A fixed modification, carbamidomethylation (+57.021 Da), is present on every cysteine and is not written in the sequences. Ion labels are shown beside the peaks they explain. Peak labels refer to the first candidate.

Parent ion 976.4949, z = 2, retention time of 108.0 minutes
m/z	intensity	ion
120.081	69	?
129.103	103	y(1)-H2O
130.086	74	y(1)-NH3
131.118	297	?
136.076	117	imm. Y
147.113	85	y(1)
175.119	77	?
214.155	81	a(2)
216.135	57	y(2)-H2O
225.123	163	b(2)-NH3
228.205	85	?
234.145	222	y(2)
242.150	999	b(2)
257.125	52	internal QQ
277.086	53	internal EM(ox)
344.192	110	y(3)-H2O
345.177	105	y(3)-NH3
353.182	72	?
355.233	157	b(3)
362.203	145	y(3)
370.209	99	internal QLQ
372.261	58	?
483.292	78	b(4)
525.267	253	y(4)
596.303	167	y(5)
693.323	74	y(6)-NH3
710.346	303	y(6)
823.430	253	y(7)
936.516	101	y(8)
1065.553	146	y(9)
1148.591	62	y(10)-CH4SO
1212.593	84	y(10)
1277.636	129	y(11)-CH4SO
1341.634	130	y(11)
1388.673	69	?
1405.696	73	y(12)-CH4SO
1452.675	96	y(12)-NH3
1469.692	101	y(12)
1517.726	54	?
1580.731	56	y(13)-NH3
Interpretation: LQLQQEM(ox)ELLNAYQSK (confident)
Modified residues: oxidation on M7 | Elemental formula: C84H138N22O29S | Calculated mass: 1950.9721 Da | Error: +1.6 ppm | Bonds covered: 14 of 15 | Organism: Homo sapiens | Precursor neutral mass: 1950.975 Da

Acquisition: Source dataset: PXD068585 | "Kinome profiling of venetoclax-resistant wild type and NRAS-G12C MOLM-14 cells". Organism: Homo sapiens. Enzymatic digestion was performed using trypsin. Tandem mass spectra were obtained on Q Exactive HF by means of HCD fragmentation.